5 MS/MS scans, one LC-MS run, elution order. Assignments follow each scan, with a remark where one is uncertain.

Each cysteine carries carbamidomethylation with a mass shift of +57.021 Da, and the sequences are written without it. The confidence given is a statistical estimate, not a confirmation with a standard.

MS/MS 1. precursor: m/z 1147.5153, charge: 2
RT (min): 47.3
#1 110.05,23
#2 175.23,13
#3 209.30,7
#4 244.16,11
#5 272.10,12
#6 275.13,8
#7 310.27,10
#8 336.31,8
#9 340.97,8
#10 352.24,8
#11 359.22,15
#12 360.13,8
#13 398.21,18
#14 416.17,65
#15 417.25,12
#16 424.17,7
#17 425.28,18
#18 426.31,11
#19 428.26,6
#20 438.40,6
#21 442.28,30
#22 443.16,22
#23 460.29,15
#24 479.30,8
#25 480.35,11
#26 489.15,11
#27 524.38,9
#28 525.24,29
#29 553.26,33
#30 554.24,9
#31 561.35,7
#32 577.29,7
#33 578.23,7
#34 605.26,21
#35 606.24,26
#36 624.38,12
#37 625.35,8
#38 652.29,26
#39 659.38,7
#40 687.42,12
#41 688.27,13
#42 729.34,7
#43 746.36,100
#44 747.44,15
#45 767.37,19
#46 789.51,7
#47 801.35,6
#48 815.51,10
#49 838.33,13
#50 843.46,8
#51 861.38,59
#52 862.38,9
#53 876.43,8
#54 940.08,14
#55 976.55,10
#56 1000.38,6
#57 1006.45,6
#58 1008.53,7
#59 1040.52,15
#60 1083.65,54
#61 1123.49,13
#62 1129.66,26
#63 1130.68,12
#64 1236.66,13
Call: DYHHVDKYIFDN[+0.9840]GQGGSGQR
Match probability: 0.95
Other contenders: n/a
Assigned peaks:
#1 110.05,23 (immonium H)
#2 175.23,13 (y1)
#3 209.30,7 (n/a)
#4 244.16,11 (n/a)
#5 272.10,12 (n/a)
#6 275.13,8 (n/a)
#7 310.27,10 (n/a)
#8 336.31,8 (n/a)
#9 340.97,8 (n/a)
#10 352.24,8 (n/a)
#11 359.22,15 (n/a)
#12 360.13,8 (n/a)
#13 398.21,18 (b3-H2O)
#14 416.17,65 (b3)
#15 417.25,12 (b3 M+1)
#16 424.17,7 (n/a)
#17 425.28,18 (n/a)
#18 426.31,11 (n/a)
#19 428.26,6 (n/a)
#20 438.40,6 (n/a)
#21 442.28,30 (n/a)
#22 443.16,22 (n/a)
#23 460.29,15 (n/a)
#24 479.30,8 (n/a)
#25 480.35,11 (n/a)
#26 489.15,11 (n/a)
#27 524.38,9 (n/a)
#28 525.24,29 (a4)
#29 553.26,33 (b4)
#30 554.24,9 (b4 M+1)
#31 561.35,7 (y6)
#32 577.29,7 (n/a)
#33 578.23,7 (n/a)
#34 605.26,21 (n/a)
#35 606.24,26 (n/a)
#36 624.38,12 (a5)
#37 625.35,8 (n/a)
#38 652.29,26 (b5)
#39 659.38,7 (n/a)
#40 687.42,12 (n/a)
#41 688.27,13 (n/a)
#42 729.34,7 (y8-NH3)
#43 746.36,100 (y8)
#44 747.44,15 (y8 M+1)
#45 767.37,19 (b6)
#46 789.51,7 (n/a)
#47 801.35,6 (n/a)
#48 815.51,10 (n/a)
#49 838.33,13 (n/a)
#50 843.46,8 (y9-H2O)
#51 861.38,59 (y9)
#52 862.38,9 (y9 M+1)
#53 876.43,8 (n/a)
#54 940.08,14 (y17²⁺)
#55 976.55,10 (y10)
#56 1000.38,6 (n/a)
#57 1006.45,6 (n/a)
#58 1008.53,7 (y18²⁺)
#59 1040.52,15 (b8-H2O)
#60 1083.65,54 (n/a)
#61 1123.49,13 (y11)
#62 1129.66,26 (n/a)
#63 1130.68,12 (n/a)
#64 1236.66,13 (y12)

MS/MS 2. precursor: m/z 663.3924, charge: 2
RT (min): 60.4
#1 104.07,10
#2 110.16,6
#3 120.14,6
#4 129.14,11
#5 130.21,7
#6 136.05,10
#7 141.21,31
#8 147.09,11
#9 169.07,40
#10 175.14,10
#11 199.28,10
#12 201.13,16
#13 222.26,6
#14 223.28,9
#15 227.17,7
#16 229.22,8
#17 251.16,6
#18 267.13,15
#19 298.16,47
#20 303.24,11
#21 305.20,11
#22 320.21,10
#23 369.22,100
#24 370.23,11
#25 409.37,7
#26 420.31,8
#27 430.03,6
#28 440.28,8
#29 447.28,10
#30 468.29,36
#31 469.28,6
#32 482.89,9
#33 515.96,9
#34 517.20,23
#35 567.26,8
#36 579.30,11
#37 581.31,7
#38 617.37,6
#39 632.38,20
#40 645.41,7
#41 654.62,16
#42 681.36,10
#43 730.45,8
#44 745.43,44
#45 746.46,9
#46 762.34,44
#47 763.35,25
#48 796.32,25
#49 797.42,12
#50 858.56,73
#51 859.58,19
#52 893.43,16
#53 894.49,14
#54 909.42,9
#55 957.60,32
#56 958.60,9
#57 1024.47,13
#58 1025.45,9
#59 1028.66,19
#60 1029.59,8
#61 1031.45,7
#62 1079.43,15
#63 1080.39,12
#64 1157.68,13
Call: [+26.0157]-AAEAVIIDTIRK
Match probability: 0.85
Other contenders: anything else, 0.15
Assigned peaks:
#1 104.07,10 (n/a)
#2 110.16,6 (n/a)
#3 120.14,6 (n/a)
#4 129.14,11 (y1-H2O)
#5 130.21,7 (n/a)
#6 136.05,10 (n/a)
#7 141.21,31 (a2)
#8 147.09,11 (y1)
#9 169.07,40 (b2)
#10 175.14,10 (n/a)
#11 199.28,10 (n/a)
#12 201.13,16 (n/a)
#13 222.26,6 (n/a)
#14 223.28,9 (n/a)
#15 227.17,7 (n/a)
#16 229.22,8 (n/a)
#17 251.16,6 (n/a)
#18 267.13,15 (n/a)
#19 298.16,47 (b3)
#20 303.24,11 (y2)
#21 305.20,11 (n/a)
#22 320.21,10 (n/a)
#23 369.22,100 (b4)
#24 370.23,11 (b4 M+1)
#25 409.37,7 (n/a)
#26 420.31,8 (n/a)
#27 430.03,6 (y7²⁺)
#28 440.28,8 (a5)
#29 447.28,10 (n/a)
#30 468.29,36 (b5)
#31 469.28,6 (b5 M+1)
#32 482.89,9 (n/a)
#33 515.96,9 (n/a)
#34 517.20,23 (n/a)
#35 567.26,8 (n/a)
#36 579.30,11 (y10²⁺)
#37 581.31,7 (b6)
#38 617.37,6 (n/a)
#39 632.38,20 (y5)
#40 645.41,7 (n/a)
#41 654.62,16 (prec-H2O²⁺)
#42 681.36,10 (n/a)
#43 730.45,8 (n/a)
#44 745.43,44 (y6)
#45 746.46,9 (y6 M+1)
#46 762.34,44 (n/a)
#47 763.35,25 (n/a)
#48 796.32,25 (n/a)
#49 797.42,12 (n/a)
#50 858.56,73 (y7)
#51 859.58,19 (y7 M+1)
#52 893.43,16 (n/a)
#53 894.49,14 (n/a)
#54 909.42,9 (n/a)
#55 957.60,32 (y8)
#56 958.60,9 (y8 M+1)
#57 1024.47,13 (n/a)
#58 1025.45,9 (n/a)
#59 1028.66,19 (y9)
#60 1029.59,8 (y9 M+1)
#61 1031.45,7 (n/a)
#62 1079.43,15 (n/a)
#63 1080.39,12 (n/a)
#64 1157.68,13 (y10)

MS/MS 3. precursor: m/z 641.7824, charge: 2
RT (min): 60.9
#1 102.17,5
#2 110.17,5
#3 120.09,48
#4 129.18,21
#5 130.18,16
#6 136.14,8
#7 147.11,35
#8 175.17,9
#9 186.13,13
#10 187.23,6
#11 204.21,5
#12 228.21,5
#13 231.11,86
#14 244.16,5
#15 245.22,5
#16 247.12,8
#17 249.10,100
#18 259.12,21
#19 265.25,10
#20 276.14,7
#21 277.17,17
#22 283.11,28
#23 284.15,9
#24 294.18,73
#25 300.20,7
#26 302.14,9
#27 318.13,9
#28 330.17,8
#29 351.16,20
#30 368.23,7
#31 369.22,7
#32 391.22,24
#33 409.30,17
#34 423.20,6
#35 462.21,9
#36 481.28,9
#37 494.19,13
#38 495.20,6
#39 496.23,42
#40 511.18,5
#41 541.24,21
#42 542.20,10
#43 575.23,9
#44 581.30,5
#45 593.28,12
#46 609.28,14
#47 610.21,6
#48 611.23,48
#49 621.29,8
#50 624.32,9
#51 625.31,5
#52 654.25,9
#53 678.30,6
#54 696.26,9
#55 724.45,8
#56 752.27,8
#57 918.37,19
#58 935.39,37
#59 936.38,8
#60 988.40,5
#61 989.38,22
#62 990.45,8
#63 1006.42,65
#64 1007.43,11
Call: EFAD[-18.0106]NLDSDFK
Match probability: 0.90
Other contenders: n/a
Assigned peaks:
#1 102.17,5 (a1)
#2 110.17,5 (n/a)
#3 120.09,48 (immonium F)
#4 129.18,21 (y1-H2O)
#5 130.18,16 (n/a)
#6 136.14,8 (n/a)
#7 147.11,35 (y1)
#8 175.17,9 (n/a)
#9 186.13,13 (n/a)
#10 187.23,6 (n/a)
#11 204.21,5 (n/a)
#12 228.21,5 (n/a)
#13 231.11,86 (n/a)
#14 244.16,5 (n/a)
#15 245.22,5 (n/a)
#16 247.12,8 (n/a)
#17 249.10,100 (a2)
#18 259.12,21 (b2-H2O)
#19 265.25,10 (n/a)
#20 276.14,7 (y2-H2O)
#21 277.17,17 (b2 or y2-NH3)
#22 283.11,28 (n/a)
#23 284.15,9 (n/a)
#24 294.18,73 (y2)
#25 300.20,7 (n/a)
#26 302.14,9 (n/a)
#27 318.13,9 (n/a)
#28 330.17,8 (b3-H2O)
#29 351.16,20 (n/a)
#30 368.23,7 (n/a)
#31 369.22,7 (n/a)
#32 391.22,24 (y3-H2O)
#33 409.30,17 (y3)
#34 423.20,6 (n/a)
#35 462.21,9 (n/a)
#36 481.28,9 (n/a)
#37 494.19,13 (n/a)
#38 495.20,6 (n/a)
#39 496.23,42 (y4)
#40 511.18,5 (n/a)
#41 541.24,21 (b5-H2O)
#42 542.20,10 (n/a)
#43 575.23,9 (n/a)
#44 581.30,5 (n/a)
#45 593.28,12 (y5-H2O)
#46 609.28,14 (n/a)
#47 610.21,6 (n/a)
#48 611.23,48 (y5)
#49 621.29,8 (n/a)
#50 624.32,9 (n/a)
#51 625.31,5 (n/a)
#52 654.25,9 (b6-H2O)
#53 678.30,6 (n/a)
#54 696.26,9 (n/a)
#55 724.45,8 (y6)
#56 752.27,8 (n/a)
#57 918.37,19 (y8-NH3)
#58 935.39,37 (y8)
#59 936.38,8 (y8 M+1)
#60 988.40,5 (y9-H2O)
#61 989.38,22 (b9)
#62 990.45,8 (b9 M+1)
#63 1006.42,65 (y9)
#64 1007.43,11 (y9 M+1)

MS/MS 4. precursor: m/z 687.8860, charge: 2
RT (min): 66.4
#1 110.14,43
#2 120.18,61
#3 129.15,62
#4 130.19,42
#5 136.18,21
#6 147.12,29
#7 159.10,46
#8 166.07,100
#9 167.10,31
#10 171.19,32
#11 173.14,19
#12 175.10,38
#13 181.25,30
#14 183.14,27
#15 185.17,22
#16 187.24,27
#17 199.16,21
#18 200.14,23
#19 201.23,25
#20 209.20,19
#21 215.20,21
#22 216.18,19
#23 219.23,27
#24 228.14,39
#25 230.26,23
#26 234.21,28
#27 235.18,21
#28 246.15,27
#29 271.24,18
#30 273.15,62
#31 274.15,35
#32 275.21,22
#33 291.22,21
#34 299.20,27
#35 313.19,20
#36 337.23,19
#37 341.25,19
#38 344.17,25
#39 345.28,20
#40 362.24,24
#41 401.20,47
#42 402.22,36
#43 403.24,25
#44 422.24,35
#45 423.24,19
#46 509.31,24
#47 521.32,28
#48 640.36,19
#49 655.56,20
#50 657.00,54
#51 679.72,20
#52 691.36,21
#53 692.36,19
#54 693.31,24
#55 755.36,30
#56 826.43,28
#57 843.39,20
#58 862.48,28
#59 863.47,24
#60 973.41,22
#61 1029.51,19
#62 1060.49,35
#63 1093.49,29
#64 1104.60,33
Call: [+42.0106]-VMAGLGIAVVSTSK
Match probability: 0.90
Other contenders: n/a
Assigned peaks:
#1 110.14,43 (n/a)
#2 120.18,61 (n/a)
#3 129.15,62 (y1-H2O)
#4 130.19,42 (n/a)
#5 136.18,21 (n/a)
#6 147.12,29 (y1)
#7 159.10,46 (n/a)
#8 166.07,100 (n/a)
#9 167.10,31 (n/a)
#10 171.19,32 (n/a)
#11 173.14,19 (n/a)
#12 175.10,38 (n/a)
#13 181.25,30 (n/a)
#14 183.14,27 (n/a)
#15 185.17,22 (n/a)
#16 187.24,27 (n/a)
#17 199.16,21 (n/a)
#18 200.14,23 (n/a)
#19 201.23,25 (n/a)
#20 209.20,19 (n/a)
#21 215.20,21 (n/a)
#22 216.18,19 (n/a)
#23 219.23,27 (n/a)
#24 228.14,39 (n/a)
#25 230.26,23 (n/a)
#26 234.21,28 (y2)
#27 235.18,21 (n/a)
#28 246.15,27 (n/a)
#29 271.24,18 (n/a)
#30 273.15,62 (b2)
#31 274.15,35 (n/a)
#32 275.21,22 (n/a)
#33 291.22,21 (n/a)
#34 299.20,27 (n/a)
#35 313.19,20 (n/a)
#36 337.23,19 (n/a)
#37 341.25,19 (n/a)
#38 344.17,25 (b3)
#39 345.28,20 (n/a)
#40 362.24,24 (n/a)
#41 401.20,47 (b4)
#42 402.22,36 (n/a)
#43 403.24,25 (n/a)
#44 422.24,35 (y4)
#45 423.24,19 (n/a)
#46 509.31,24 (n/a)
#47 521.32,28 (y5)
#48 640.36,19 (n/a)
#49 655.56,20 (n/a)
#50 657.00,54 (n/a)
#51 679.72,20 (n/a)
#52 691.36,21 (y7)
#53 692.36,19 (n/a)
#54 693.31,24 (n/a)
#55 755.36,30 (b8)
#56 826.43,28 (n/a)
#57 843.39,20 (n/a)
#58 862.48,28 (n/a)
#59 863.47,24 (n/a)
#60 973.41,22 (n/a)
#61 1029.51,19 (n/a)
#62 1060.49,35 (n/a)
#63 1093.49,29 (n/a)
#64 1104.60,33 (n/a)

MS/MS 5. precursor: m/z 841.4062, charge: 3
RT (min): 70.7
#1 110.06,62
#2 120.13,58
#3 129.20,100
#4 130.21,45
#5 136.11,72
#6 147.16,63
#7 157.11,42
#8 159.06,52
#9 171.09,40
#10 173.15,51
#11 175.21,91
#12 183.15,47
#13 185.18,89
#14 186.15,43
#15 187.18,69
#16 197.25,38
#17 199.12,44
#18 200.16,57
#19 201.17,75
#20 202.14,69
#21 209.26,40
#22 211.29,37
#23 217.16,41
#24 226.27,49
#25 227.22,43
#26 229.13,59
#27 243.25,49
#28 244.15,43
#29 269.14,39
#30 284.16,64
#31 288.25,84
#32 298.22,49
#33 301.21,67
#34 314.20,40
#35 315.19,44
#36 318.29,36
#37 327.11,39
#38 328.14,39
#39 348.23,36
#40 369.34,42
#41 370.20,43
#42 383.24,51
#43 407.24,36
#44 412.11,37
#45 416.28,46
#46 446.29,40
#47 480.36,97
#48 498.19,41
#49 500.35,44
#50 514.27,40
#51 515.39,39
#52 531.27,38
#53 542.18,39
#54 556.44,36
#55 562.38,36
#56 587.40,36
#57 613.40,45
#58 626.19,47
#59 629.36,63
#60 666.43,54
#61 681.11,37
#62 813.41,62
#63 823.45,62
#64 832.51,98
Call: no peptide assigned

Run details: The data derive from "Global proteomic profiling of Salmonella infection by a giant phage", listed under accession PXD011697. The material is from Salmonella phage SPN3US. Experimental condition: material: cells; medium: M9CA medium with glucose. Enzyme: trypsin. The data come from Orbitrap Fusion Lumos. Fragments were measured at unit resolution, so match them within 0.5 m/z.